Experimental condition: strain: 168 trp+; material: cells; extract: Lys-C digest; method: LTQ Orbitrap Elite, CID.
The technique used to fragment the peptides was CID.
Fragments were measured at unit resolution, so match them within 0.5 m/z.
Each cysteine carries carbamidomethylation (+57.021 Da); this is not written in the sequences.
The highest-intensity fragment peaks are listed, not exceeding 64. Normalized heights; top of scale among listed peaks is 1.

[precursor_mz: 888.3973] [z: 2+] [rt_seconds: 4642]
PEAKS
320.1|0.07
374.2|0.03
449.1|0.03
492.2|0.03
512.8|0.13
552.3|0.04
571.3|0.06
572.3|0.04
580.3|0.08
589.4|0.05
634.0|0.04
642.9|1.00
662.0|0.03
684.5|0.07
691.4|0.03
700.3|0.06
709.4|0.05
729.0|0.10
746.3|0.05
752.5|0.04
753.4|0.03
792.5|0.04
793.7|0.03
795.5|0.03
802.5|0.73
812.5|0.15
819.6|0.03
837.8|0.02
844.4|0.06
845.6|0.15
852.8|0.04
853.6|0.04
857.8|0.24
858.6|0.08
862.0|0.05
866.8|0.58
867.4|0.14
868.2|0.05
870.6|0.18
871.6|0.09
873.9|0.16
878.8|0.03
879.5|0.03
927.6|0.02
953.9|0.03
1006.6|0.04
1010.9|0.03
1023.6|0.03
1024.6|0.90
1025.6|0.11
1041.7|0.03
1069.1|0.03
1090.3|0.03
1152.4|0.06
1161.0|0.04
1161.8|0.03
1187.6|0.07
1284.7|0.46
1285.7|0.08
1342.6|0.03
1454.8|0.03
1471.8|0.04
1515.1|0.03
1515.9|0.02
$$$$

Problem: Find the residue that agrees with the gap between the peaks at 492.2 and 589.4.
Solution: Subtraction gives 97.2, which matches the residue mass of proline (P) (97.1).

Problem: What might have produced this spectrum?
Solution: (carb)-EFGDPYPDQLHESAK (0.90)

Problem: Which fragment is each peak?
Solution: 684.5: y6+; 812.5: y7+; 927.6: y8+; 1024.6: y9+; 512.8: y9++; 1284.7: y11+; 642.9: y11++; 729.0: y13++; 802.5: y14++; 320.1: b2+; 492.2: b4+; 589.4: b5+; 752.5: b6+; 1342.6: b11+; 1471.8: b12+; 795.5: y7-NH3+; 1006.6: y9-H2O+; 1454.8: b12-NH3+; 879.5: parent-H2O++; 1025.6: y9+ M+1; 1285.7: y11+ M+1

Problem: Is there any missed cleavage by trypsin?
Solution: No missed sites.